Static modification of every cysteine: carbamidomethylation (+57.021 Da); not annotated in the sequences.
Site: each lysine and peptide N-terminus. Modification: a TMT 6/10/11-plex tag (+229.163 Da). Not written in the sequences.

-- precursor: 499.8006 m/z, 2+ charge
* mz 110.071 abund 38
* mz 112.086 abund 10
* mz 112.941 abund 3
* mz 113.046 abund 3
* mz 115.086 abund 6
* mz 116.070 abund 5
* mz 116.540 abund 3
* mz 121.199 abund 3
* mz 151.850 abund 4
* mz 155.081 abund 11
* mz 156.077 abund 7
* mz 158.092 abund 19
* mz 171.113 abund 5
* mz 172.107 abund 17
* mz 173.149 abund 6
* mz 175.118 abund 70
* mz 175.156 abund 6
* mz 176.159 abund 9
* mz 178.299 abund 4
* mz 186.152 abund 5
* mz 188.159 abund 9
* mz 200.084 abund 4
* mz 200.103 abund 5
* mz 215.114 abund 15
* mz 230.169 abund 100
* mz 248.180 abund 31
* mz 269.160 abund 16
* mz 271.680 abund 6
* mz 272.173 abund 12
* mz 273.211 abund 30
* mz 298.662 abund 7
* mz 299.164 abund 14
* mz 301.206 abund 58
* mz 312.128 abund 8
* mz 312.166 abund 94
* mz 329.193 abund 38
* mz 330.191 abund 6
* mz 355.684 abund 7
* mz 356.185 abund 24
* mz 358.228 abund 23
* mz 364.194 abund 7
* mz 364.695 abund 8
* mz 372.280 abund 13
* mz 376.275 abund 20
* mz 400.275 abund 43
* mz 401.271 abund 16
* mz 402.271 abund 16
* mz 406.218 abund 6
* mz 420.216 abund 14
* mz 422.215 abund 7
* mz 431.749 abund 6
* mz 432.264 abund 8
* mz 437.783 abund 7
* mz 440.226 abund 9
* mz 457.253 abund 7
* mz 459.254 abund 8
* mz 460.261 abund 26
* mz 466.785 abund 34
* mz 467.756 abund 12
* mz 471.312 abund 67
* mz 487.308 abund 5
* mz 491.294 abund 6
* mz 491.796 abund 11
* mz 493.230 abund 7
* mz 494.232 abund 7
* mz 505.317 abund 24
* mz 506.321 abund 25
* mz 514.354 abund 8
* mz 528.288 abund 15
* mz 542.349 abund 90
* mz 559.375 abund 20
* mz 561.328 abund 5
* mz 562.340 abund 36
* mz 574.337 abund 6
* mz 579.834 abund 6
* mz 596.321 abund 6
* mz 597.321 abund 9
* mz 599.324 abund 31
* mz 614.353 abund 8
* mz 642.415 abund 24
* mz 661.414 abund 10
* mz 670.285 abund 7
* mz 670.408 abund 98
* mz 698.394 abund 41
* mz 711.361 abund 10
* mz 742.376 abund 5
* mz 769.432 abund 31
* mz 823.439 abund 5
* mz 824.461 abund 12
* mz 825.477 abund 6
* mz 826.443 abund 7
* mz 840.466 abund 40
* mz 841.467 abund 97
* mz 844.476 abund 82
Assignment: AVAAQPGR (confident)
Modifications: only the fixed ones
Elemental formula: C40[13C]4H76N13[15N]O12
Precursor mass error: -0.5 ppm
Explained intensity: 47%
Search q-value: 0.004
Residues whose order the peaks leave open: P6-G7
Peak annotations: 175.118 -> y1; 329.193 -> y3; 457.253 -> y4; 528.288 -> y5; 599.324 -> y6; 698.394 -> y7; 301.206 -> b1; 400.275 -> b2; 471.312 -> b3; 542.349 -> b4; 670.408 -> b5; 158.092 -> y1-NH3; 215.114 -> y2-NH3; 312.166 -> y3-NH3; 440.226 -> y4-NH3; 273.211 -> a1; 372.280 -> a2; 514.354 -> a4; 642.415 -> a5; 112.086 -> immonium R-NH3; 230.169 -> whole tag

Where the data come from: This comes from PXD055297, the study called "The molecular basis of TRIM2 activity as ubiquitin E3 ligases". Species listed for the study: Homo sapiens and Mus musculus. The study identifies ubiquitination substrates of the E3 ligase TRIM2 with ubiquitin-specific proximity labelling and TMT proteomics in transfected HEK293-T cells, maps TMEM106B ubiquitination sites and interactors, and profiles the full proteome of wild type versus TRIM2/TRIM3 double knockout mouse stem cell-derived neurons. Experimental condition: method: TMT isobaric labelling, high pH reversed-phase fractionation, nanoLC-MS/MS DDA; fraction: fraction 7. The enzyme used for digestion was trypsin. Ion dissociation was performed by HCD.